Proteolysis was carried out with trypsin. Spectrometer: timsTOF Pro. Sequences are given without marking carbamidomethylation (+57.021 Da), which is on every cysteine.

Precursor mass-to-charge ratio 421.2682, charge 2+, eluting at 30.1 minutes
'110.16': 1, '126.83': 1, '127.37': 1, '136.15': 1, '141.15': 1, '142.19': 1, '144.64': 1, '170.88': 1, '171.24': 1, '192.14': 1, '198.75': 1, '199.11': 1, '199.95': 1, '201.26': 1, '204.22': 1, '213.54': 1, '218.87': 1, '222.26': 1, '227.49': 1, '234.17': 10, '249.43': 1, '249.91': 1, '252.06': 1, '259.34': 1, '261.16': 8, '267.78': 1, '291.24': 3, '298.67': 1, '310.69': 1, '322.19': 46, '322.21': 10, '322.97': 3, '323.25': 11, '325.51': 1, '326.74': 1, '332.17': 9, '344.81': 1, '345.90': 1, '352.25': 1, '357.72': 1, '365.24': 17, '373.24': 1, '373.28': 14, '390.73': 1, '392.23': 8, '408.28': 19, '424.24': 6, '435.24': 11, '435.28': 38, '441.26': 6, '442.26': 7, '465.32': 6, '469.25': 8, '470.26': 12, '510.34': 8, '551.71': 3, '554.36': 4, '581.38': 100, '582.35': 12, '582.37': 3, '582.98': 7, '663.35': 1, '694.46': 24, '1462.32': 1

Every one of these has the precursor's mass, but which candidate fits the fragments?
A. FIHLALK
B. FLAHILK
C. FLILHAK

Final answer: B, FLAHILK.

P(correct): 0.98
Peak annotations:
y3 373.28
y4 510.34
y5 581.38
y6 694.46
b2 261.16
b4 469.25
a4 441.26
int LAH 322.19